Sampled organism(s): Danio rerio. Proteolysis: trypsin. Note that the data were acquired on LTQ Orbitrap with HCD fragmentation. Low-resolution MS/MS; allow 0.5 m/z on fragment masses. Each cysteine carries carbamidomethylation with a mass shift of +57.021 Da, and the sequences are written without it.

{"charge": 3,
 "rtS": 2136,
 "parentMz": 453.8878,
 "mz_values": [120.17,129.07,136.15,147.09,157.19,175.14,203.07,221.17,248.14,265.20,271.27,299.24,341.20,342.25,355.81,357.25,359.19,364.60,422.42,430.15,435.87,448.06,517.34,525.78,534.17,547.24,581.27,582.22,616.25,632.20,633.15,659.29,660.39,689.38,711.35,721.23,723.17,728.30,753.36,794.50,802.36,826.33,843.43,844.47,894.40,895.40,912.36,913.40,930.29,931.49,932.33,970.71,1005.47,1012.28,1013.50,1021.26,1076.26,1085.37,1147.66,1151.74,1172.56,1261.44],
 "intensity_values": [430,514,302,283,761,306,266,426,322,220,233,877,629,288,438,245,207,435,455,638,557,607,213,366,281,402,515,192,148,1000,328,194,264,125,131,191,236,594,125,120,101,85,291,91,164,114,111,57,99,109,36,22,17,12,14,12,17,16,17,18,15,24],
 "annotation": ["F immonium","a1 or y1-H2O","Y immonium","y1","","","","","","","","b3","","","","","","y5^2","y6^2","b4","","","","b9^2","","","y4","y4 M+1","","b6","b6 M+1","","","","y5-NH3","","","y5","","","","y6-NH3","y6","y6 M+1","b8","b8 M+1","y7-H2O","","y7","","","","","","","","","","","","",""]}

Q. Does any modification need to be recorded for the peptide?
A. No modifications to list.

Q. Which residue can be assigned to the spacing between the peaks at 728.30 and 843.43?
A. Observed 115.13, residue mass 115.03, matched to aspartate (D).

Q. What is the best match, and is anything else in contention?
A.
1. RAAMSDFDRYK | 0.99

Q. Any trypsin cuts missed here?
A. The count is 2, after R1 and R9.